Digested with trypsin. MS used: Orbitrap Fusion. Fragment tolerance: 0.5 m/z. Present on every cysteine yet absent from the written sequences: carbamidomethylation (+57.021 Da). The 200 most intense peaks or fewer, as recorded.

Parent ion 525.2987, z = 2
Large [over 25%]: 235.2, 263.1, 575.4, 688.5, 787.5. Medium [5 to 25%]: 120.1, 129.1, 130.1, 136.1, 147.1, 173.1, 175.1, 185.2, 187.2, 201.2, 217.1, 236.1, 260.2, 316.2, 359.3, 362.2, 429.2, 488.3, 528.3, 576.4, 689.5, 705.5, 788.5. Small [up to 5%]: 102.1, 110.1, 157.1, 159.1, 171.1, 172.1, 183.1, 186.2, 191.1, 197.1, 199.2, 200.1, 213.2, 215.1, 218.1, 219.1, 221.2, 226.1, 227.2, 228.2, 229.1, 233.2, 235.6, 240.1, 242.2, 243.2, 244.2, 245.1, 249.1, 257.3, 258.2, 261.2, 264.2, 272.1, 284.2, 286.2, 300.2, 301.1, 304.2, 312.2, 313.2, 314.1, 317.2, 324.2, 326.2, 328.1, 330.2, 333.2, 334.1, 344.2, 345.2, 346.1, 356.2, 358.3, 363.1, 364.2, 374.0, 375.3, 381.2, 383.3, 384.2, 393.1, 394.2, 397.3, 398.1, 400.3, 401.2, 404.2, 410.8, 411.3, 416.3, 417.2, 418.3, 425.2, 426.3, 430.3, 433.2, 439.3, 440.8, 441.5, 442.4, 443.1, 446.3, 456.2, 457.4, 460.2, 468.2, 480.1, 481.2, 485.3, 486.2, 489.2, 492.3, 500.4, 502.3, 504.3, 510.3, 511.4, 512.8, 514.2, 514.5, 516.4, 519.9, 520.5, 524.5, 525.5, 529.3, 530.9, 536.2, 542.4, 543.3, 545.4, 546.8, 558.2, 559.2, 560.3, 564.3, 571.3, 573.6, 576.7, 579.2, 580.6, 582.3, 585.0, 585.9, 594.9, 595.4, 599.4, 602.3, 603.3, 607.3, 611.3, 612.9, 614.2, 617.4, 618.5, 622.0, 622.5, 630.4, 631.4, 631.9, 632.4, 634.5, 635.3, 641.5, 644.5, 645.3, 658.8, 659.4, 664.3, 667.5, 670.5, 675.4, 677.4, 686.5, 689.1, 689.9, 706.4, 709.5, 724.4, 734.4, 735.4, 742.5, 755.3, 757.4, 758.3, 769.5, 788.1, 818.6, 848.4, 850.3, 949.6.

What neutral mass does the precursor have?
The calculation (m/z − 1.00728) × 2 returns 1048.583 Da.

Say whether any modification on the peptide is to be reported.
Negative.

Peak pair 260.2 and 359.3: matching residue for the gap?
Gap: 99.1 | Match: valine (V) | Residue mass: 99.1

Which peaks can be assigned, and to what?
120.1 imm. F | 129.1 y1-18 | 147.1 y1 | 235.2 a2 | 243.2 y2-17 | 260.2 y2 | 263.1 b2 | 344.2 b3-18 | 359.3 y3 | 362.2 b3 | 363.1 b3 M+1 | 488.3 y4 | 575.4 y5 | 576.4 y5 M+1 | 688.5 y6 | 787.5 y7

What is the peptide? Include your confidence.
DFVISEVLK
How sure: 99%

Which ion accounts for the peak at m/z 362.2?
m/z: 362.2 | Ion: b3 | Description: the first 3 residues (DFV), charge 1+